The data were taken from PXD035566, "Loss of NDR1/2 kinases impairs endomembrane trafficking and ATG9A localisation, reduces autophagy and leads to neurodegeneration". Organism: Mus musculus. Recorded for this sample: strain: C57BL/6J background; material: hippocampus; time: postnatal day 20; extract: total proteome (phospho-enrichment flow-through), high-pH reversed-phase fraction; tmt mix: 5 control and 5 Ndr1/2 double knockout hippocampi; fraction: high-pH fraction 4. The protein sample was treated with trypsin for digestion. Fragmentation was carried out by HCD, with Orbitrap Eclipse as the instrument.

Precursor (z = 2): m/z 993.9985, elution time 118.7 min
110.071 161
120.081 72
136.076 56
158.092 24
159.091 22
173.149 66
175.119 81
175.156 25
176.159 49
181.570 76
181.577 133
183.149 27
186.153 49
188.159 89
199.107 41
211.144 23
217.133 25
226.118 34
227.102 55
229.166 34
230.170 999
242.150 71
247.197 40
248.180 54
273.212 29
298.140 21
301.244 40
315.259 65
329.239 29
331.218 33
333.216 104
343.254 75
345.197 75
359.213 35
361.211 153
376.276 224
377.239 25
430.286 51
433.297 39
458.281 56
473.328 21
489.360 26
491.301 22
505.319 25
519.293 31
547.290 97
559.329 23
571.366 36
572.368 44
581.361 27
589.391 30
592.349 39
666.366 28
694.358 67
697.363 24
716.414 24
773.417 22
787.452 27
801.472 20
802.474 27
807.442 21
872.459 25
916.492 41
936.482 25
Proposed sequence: (+229.16)-MWFLEESNESEK(+229.16) [0.99]
PTMs: a TMT 6/10/11-plex tag on the N-terminus and a TMT 6/10/11-plex tag on K12
Elemental formula: C83[13C]8H137N17[15N]2O28S
Intensity explained: 46%
Bonds covered: 8 of 11
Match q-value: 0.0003
Residues whose order the peaks leave open: E6-E9
Fragment ions:
ion	m/z
immonium F	120.08
immonium W	159.09
tag ion	230.17
a_1	333.22
b_1	361.21
y_1	376.28
y_2	505.32
a_2	519.29
b_2	547.29
y_3	592.35
a_3	666.37
b_3	694.36
b_4	807.44
b_5	936.48